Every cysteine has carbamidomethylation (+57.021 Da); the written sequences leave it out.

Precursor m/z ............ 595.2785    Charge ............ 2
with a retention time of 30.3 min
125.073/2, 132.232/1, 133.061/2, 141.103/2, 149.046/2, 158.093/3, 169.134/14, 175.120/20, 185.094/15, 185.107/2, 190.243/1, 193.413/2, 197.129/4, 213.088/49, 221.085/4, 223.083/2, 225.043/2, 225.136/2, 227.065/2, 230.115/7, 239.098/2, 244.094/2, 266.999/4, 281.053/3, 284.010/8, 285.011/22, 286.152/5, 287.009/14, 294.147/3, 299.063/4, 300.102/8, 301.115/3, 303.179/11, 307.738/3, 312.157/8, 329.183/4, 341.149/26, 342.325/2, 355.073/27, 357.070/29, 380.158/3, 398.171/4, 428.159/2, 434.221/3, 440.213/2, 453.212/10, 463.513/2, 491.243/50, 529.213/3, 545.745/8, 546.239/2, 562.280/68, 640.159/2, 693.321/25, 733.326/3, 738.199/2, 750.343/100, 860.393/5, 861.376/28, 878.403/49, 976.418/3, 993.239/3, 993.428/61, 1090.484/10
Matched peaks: 158.09 y1-NH3, 169.13 a2, 175.12 y1, 185.09 int(PD-CO), 197.13 b2, 213.09 int(PD), 244.09 int(DQ), 286.15 y2-NH3, 294.15 b3-H2O, 301.12 int(DQG), 303.18 y2, 312.16 b3, 341.15 int(PDQ), 398.17 int(PDQG), 434.22 y3, 440.21 b4, 491.24 y4, 529.21 int(PDQGM), 545.75 y10++, 562.28 y5, 693.32 y6, 750.34 y7, 861.38 y8-NH3, 878.40 y8, 993.43 y9, 1090.48 y10
Hits: {"VPDQGMAGMQR": "99%"}
PTMs: none | Formula: C47H80N16O16S2 | Precursor error: +3.8 ppm | Bond coverage: 10 of 10 | Observed mass: 1188.542 Da

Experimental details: This one is from Homo sapiens. MS/MS fragmentation: HCD.